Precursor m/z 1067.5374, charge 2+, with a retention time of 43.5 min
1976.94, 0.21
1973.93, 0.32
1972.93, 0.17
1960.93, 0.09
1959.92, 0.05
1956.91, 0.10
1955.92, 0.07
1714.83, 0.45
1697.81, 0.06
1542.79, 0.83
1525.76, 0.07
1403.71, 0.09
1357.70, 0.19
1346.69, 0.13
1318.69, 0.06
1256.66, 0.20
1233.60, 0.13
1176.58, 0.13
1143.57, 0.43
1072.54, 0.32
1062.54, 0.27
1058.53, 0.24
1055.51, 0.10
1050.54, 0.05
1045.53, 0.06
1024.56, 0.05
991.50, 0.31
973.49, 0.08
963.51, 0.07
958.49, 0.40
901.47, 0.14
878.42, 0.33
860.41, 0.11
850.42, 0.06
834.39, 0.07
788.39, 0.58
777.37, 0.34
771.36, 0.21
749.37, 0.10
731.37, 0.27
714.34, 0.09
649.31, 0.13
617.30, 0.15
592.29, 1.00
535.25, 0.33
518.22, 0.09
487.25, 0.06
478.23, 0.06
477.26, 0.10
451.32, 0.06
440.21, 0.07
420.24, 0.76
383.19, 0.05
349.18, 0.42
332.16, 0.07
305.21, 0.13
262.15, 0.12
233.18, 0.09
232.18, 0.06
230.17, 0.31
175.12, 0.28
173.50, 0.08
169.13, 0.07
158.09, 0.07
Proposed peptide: (+304.21)-DGDGQTLANGLGPVGESSR
Estimated confidence: 99%
Modified residues: a TMTpro tag on the N-terminus
Formula: C81[13C]7H145N25[15N]2O34
Precursor mass error: -1.0 ppm
Share of listed intensity explained: 83%
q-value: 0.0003
Annotation: 158.09: y1-NH3, 175.12: y1, 262.15: y2, 305.21: intact tag, 332.16: y3-NH3, 349.18: y3, 383.19: internal-PVGE, 420.24: b1, 477.26: b2, 478.23: y4, 518.22: y5-NH3, 535.25: y5, 592.29: b3, 649.31: b4, 714.34: y7-NH3, 731.37: y7, 749.37: a5, 771.36: y8-NH3, 777.37: b5, 788.39: y8, 850.42: a6, 860.41: b6-H2O, 878.42: b6, 901.47: y9, 958.49: y10, 963.51: a7, 973.49: b7-H2O, 991.50: b7, 1055.51: y11-NH3, 1058.53: precursor-H2O++, 1062.54: b8, 1072.54: y11, 1143.57: y12, 1176.58: b9, 1233.60: b10, 1256.66: y13, 1318.69: a11, 1346.69: b11, 1357.70: y14, 1403.71: b12, 1525.76: y16-NH3, 1542.79: y16, 1697.81: y18-NH3, 1714.83: y18

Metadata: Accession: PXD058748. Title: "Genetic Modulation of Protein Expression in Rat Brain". This one is from Rattus norvegicus. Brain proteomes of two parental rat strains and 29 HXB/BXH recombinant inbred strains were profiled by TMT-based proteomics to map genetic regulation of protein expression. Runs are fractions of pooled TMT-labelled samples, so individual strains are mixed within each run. Experimental condition: material: whole brain. enzyme=trypsin. Measured on Orbitrap Fusion (HCD).